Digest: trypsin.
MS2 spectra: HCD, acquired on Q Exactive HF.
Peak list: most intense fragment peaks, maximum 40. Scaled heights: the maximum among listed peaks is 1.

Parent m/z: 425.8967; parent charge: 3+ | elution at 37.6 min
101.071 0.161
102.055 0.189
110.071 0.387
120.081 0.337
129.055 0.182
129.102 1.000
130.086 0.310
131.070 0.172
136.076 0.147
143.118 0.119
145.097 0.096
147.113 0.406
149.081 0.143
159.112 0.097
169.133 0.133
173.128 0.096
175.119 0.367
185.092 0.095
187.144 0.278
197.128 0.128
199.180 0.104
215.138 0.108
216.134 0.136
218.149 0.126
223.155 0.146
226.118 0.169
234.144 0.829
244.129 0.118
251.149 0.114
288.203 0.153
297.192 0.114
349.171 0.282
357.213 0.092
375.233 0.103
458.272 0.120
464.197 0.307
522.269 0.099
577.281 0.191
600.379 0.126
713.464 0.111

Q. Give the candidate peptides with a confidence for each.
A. DKILGATIDN[Deamidated]SK 0.99

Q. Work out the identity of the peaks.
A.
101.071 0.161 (unassigned)
102.055 0.189 (unassigned)
110.071 0.387 (unassigned)
120.081 0.337 (unassigned)
129.055 0.182 (unassigned)
129.102 1.000 (y1-H2O)
130.086 0.310 (y1-NH3)
131.070 0.172 (unassigned)
136.076 0.147 (unassigned)
143.118 0.119 (unassigned)
145.097 0.096 (unassigned)
147.113 0.406 (y1)
149.081 0.143 (unassigned)
159.112 0.097 (unassigned)
169.133 0.133 (unassigned)
173.128 0.096 (unassigned)
175.119 0.367 (unassigned)
185.092 0.095 (unassigned)
187.144 0.278 (unassigned)
197.128 0.128 (unassigned)
199.180 0.104 (unassigned)
215.138 0.108 (unassigned)
216.134 0.136 (a2)
218.149 0.126 (unassigned)
223.155 0.146 (unassigned)
226.118 0.169 (b2-H2O)
234.144 0.829 (y2)
244.129 0.118 (b2)
251.149 0.114 (unassigned)
288.203 0.153 (unassigned)
297.192 0.114 (unassigned)
349.171 0.282 (y3)
357.213 0.092 (b3)
375.233 0.103 (unassigned)
458.272 0.120 (unassigned)
464.197 0.307 (y4)
522.269 0.099 (unassigned)
577.281 0.191 (y5)
600.379 0.126 (unassigned)
713.464 0.111 (unassigned)

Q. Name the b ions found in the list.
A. b2 and b3.